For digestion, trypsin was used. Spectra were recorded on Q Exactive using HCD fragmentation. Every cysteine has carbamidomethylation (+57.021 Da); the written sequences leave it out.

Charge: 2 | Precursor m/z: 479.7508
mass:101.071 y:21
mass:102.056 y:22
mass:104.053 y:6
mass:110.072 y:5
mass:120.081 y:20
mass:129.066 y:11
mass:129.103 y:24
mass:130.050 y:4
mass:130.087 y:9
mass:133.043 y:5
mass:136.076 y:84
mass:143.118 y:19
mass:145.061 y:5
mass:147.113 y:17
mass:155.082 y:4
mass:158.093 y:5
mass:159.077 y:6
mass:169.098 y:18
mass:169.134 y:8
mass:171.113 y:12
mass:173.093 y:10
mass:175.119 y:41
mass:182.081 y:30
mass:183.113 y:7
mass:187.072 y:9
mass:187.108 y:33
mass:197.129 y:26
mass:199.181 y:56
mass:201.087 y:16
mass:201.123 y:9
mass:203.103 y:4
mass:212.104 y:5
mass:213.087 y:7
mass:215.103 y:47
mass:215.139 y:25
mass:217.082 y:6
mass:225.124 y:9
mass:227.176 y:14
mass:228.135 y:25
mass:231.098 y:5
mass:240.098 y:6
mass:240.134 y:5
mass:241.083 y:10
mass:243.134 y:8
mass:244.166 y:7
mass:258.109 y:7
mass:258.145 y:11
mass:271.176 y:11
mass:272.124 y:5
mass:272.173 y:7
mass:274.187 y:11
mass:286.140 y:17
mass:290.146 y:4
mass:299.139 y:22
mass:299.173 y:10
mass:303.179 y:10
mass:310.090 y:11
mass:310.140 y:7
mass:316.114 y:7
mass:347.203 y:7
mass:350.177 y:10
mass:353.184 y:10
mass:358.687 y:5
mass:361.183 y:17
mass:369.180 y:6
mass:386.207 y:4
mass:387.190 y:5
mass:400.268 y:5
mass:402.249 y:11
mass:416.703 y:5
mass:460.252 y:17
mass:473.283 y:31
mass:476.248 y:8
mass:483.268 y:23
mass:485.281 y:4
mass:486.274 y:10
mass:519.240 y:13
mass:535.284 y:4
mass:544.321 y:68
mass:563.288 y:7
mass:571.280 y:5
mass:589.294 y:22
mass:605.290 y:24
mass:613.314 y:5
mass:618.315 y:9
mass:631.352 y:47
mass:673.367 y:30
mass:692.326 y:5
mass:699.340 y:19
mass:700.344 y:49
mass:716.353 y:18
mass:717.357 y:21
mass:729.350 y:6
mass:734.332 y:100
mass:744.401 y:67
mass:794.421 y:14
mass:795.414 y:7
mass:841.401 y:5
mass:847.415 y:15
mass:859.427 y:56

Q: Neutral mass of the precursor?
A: M = (m/z − 1.00728) × 2 = 957.487 Da.

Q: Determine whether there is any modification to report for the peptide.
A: The answer is no.

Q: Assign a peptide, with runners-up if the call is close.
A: VDAEAAVQR
Conf.: 99%
Alternatives: none close

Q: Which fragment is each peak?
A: Q immonium at 101.07 | E immonium at 102.06 | y1-17 at 158.09 | y1 at 175.12 | a2 at 187.11 | b2 at 215.10 | a3 at 258.15 | AEA internal at 272.12 | b3 at 286.14 | AVQ internal at 299.17 | y2 at 303.18 | DAE internal at 316.11 | y3 at 402.25 | y4 at 473.28 | y5 at 544.32 | y6 at 673.37 | y7 at 744.40 | y8 at 859.43

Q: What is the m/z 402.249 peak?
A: The peak at m/z 402.249 is the ion y3, which here means the last 3 residues (VQR), charge 1+.

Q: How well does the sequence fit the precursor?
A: Calculation gives m/z 479.7513, hence an error of -0.9 ppm.

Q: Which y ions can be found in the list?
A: y1, y2, y3, y4, y5, y6, y7 and y8.

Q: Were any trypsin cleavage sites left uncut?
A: Missed sites: 0.